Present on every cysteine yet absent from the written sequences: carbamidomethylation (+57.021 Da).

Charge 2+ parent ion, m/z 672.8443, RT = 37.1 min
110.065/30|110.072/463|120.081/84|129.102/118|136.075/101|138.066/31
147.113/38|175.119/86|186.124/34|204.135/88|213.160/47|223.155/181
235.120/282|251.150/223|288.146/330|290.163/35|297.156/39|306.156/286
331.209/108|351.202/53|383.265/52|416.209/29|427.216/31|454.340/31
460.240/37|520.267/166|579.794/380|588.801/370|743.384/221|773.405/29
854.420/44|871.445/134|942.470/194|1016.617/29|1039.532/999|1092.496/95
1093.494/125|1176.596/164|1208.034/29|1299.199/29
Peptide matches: {"APHPAQPWEGVR": "confident, 99%"}
Chemical formula: C61H89N19O16 | Error: +0.4 ppm | Bond coverage: 7 of 11 | Protein's organism: Homo sapiens | Observed mass: 1343.674 Da
Identified fragments:
110.065/30 = ?|110.072/463 = H immonium|120.081/84 = ?|129.102/118 = ?|136.075/101 = ?|138.066/31 = ?
147.113/38 = ?|175.119/86 = y1|186.124/34 = ?|204.135/88 = ?|213.160/47 = ?|223.155/181 = ?
235.120/282 = internal PH|251.150/223 = ?|288.146/330 = b3-18|290.163/35 = ?|297.156/39 = internal PAQ|306.156/286 = b3
331.209/108 = y3|351.202/53 = ?|383.265/52 = ?|416.209/29 = ?|427.216/31 = y7-18^2|454.340/31 = ?
460.240/37 = ?|520.267/166 = y9^2|579.794/380 = y10-18^2|588.801/370 = y10^2|743.384/221 = y6|773.405/29 = ?
854.420/44 = y7-17|871.445/134 = y7|942.470/194 = y8|1016.617/29 = ?|1039.532/999 = y9|1092.496/95 = ?
1093.494/125 = ?|1176.596/164 = y10|1208.034/29 = ?|1299.199/29 = ?

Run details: The sample was obtained from Homo sapiens. Fragmentation by HCD.